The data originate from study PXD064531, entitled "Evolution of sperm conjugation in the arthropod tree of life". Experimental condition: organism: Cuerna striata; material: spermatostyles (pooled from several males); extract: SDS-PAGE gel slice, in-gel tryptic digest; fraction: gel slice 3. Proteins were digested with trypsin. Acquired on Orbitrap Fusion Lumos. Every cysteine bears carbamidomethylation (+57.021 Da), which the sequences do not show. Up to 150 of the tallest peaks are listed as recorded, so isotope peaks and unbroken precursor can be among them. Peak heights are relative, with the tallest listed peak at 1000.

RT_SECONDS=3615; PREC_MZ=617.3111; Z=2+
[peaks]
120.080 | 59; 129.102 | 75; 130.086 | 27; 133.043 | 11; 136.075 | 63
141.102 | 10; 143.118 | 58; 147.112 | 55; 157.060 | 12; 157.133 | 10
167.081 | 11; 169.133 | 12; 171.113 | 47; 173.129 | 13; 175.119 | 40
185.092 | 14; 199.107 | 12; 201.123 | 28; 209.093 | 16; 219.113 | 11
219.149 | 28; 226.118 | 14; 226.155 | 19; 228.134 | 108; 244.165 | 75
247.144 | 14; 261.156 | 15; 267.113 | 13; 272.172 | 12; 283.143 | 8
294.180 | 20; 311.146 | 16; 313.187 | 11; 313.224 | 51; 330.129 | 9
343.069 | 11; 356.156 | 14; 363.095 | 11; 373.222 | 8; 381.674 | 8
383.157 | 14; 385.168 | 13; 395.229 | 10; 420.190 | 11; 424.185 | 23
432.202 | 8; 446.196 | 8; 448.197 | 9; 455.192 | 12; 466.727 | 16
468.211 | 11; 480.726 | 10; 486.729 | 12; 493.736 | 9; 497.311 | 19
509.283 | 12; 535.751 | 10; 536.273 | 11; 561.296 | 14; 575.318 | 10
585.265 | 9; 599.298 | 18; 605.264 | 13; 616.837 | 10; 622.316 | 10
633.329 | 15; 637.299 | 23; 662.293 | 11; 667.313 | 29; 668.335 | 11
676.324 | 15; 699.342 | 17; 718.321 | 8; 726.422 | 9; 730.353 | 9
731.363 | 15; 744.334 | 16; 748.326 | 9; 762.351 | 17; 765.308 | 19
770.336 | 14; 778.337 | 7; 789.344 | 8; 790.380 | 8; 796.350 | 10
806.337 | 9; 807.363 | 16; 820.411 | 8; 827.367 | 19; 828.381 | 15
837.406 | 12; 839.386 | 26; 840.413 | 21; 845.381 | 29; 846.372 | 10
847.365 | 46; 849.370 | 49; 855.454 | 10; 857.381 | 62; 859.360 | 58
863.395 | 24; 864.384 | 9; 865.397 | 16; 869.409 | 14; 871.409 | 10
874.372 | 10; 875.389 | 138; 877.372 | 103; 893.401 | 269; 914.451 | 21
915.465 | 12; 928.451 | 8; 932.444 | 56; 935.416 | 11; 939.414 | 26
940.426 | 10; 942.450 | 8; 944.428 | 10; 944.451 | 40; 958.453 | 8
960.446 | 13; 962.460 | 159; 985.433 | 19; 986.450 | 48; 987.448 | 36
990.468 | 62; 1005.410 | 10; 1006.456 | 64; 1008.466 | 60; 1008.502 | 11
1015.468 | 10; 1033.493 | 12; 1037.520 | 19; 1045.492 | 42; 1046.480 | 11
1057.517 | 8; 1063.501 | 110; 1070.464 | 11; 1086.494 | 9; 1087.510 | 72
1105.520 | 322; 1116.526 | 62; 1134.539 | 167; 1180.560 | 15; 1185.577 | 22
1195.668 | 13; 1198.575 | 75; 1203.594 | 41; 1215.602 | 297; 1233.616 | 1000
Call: VAGIPEGGASLPK plus a calcium ion in place of two protons (+37.947 Da), site not determined
Probability correct: 90%
Protein match: MICOS complex subunit MIC60 (g.36587, A0A1B6FPY3); Protein positions: 190-202; Neutral mass: 1232.608 Da
Peak labels: 1233.616 -> p, 893.401 -> y9, 1134.539 -> y12, 875.389 -> y9-H2O, 1063.501 -> y11, 228.134 -> b3, 877.372 -> b10, 244.165 -> y2, 129.102 -> y1-H2O, 1087.510 -> b12, 1116.526 -> y12-H2O, 143.118 -> a2, 859.360 -> b10-H2O, 147.112 -> y1, 849.370 -> a10, 171.113 -> b2, 1045.492 -> y11-H2O, 130.086 -> y1-NH3, 497.311 -> y5-H2O, 226.155 -> y2-H2O, 605.264 -> b6, 1046.480 -> y11-NH3, 796.350 -> y8, 778.337 -> y8-H2O